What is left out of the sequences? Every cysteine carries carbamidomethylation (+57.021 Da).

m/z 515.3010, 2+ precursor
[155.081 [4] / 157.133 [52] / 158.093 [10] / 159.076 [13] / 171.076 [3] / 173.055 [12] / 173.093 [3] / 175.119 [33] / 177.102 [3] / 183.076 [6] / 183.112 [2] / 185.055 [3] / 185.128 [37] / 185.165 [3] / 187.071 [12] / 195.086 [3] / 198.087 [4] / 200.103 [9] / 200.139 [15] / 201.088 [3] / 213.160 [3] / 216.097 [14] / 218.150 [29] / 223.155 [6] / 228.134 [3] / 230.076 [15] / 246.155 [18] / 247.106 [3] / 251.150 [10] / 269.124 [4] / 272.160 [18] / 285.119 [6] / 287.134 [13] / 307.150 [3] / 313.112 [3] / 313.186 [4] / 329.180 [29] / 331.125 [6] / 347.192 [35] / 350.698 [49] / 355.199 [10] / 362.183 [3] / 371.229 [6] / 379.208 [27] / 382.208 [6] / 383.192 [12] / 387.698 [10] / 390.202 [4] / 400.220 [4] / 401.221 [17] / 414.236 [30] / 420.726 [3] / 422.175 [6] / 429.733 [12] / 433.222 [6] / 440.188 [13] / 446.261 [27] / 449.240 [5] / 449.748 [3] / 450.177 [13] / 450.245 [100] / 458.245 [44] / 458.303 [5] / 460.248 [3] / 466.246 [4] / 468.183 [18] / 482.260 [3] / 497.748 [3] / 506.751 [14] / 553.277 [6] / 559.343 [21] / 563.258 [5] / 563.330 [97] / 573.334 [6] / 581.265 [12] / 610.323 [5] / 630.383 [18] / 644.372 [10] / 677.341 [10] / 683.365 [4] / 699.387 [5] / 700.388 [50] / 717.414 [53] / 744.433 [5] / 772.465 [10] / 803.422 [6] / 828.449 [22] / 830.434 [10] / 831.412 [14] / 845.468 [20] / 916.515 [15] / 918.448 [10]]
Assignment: LAQSALVEAK - confident
PTMs: none; Molecular formula: C45H80N12O15; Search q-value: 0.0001; Organism: Pseudomonas aeruginosa; Order taken from the database: A9-K10
Annotation: 157.133 [a2+] | 159.076 [int. SA] | 173.093 [int. EA-CO] | 183.076 [int. EA-H2O] | 185.128 [b2+] | 185.165 [int. LV-CO] | 198.087 [int. QS-H2O] | 200.103 [int. AQ] | 200.139 [y2-H2O+] | 201.088 [int. EA] | 213.160 [int. LV] | 216.097 [int. QS] | 218.150 [y2+] | 269.124 [int. AQS-H2O] | 272.160 [int. SAL] | 287.134 [int. AQS] | 313.186 [b3+] | 329.180 [y3-H2O+] | 347.192 [y3+] | 350.698 [y7-NH3++] | 371.229 [int. SALV] | 382.208 [b4-H2O+] | 383.192 [b4-NH3+] | 400.220 [b4+] | 414.236 [y8-H2O++] | 446.261 [y4+] | 449.748 [y9-H2O++] | 450.245 [y9-NH3++] | 559.343 [y5+] | 630.383 [y6+] | 700.388 [y7-NH3+] | 717.414 [y7+] | 828.449 [y8-NH3+] | 845.468 [y8+] | 916.515 [y9+]

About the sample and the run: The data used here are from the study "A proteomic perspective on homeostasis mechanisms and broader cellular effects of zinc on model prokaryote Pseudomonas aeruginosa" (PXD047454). Species sampled: Pseudomonas aeruginosa PAO1. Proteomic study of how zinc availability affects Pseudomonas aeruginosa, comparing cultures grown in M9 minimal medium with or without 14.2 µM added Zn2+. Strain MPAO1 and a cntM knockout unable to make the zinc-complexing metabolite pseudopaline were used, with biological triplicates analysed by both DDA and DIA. Experimental condition: material: cells; medium: M9 minimal medium; time: 16 h (mid-log phase). Enzyme used for proteolysis: trypsin. Spectra from Q Exactive.